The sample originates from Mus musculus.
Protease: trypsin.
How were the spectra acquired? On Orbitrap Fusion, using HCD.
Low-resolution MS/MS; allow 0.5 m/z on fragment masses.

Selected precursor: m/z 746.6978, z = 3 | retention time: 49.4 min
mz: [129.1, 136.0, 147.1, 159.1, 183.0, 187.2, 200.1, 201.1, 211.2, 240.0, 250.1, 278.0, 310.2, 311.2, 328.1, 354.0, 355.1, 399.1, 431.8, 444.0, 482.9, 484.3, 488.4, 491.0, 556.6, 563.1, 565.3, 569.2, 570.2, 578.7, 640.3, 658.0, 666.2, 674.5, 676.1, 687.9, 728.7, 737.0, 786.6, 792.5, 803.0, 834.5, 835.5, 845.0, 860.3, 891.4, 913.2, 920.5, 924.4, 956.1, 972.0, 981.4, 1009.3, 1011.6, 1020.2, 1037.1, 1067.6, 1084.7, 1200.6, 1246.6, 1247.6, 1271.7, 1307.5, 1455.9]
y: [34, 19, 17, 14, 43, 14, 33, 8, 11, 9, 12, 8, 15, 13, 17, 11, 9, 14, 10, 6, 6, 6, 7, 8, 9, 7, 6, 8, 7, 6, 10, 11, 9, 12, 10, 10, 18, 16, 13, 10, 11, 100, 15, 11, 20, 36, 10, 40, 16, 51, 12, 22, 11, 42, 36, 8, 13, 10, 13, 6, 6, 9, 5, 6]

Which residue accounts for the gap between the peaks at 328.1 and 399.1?
Taking the difference yields 71.0, in agreement with alanine (A), residue mass 71.0.

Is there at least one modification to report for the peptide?
No modification to report.

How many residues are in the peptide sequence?
Peptide length = 20 residues.

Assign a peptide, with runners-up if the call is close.
AQQAGDPDLAAYLESRQNYK [0.99]

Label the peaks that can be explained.
mz,ion
834.5,y14²⁺
956.1,y17²⁺
183.0,b2-NH3
920.5,y16²⁺
1020.2,y18²⁺
129.1,y1-H2O
200.1,b2
136.0,imm. Y
728.7,y12²⁺
328.1,b3
147.1,y1
924.4,y7
310.2,y2
399.1,b4
1200.6,y9
658.0,b13²⁺
640.3,a7
1271.7,y10
556.6,y14³⁺
484.3,b10²⁺
1455.9,y12

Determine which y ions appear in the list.
y1, y2, y7, y9, y10, y12, y14, y16, y17 and y18.